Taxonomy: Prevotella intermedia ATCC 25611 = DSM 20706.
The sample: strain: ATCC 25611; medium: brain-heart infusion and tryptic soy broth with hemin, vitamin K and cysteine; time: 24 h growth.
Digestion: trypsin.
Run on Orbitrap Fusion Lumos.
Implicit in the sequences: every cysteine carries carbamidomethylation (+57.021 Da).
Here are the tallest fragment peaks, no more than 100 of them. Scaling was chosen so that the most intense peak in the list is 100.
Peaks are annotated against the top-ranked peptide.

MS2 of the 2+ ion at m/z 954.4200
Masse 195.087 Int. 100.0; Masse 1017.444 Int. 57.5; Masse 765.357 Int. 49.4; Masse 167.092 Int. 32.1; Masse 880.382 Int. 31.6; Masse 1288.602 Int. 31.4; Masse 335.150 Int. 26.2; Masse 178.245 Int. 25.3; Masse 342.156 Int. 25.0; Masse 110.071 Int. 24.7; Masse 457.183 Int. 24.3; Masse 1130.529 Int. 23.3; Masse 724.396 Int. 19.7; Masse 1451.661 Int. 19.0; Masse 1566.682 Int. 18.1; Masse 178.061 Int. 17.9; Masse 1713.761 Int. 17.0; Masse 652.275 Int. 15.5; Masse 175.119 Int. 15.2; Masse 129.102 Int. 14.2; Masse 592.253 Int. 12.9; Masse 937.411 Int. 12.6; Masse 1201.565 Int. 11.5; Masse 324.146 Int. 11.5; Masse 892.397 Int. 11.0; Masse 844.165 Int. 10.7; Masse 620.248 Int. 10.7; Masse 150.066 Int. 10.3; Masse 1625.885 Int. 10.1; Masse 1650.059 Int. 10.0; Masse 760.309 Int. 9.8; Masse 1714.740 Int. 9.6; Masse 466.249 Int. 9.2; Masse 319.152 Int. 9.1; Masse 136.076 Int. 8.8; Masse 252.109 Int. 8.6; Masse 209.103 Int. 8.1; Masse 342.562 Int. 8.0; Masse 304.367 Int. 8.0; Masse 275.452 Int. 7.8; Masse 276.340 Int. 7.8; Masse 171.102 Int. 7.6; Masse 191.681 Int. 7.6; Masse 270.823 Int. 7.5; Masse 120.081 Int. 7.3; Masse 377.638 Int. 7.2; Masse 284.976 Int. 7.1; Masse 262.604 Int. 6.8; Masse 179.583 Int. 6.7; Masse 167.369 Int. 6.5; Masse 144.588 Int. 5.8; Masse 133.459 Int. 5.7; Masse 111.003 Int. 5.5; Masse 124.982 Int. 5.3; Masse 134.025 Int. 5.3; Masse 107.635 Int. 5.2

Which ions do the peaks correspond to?
175.12 (y1); 335.15 (y2); 652.28 (y5); 765.36 (y6); 880.38 (y7); 1017.44 (y8); 1130.53 (y9); 1201.57 (y10); 1288.60 (y11); 1451.66 (y12); 1566.68 (y13); 1713.76 (y14); 195.09 (b2); 342.16 (b3); 457.18 (b4); 620.25 (b5); 324.15 (b3-H2O); 760.31 (b7-H2O); 167.09 (a2); 592.25 (a5); 110.07 (Imm-H); 120.08 (Imm-F); 136.08 (Imm-Y)

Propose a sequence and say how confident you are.
  GHFDYSAIHDLSTECR (confidence 0.99)

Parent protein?
tRNA uridine 5-carboxymethylaminomethyl modification enzyme MnmG (mnmG, A0A0S3UK73), residues 576 to 591.

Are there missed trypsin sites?
None were missed.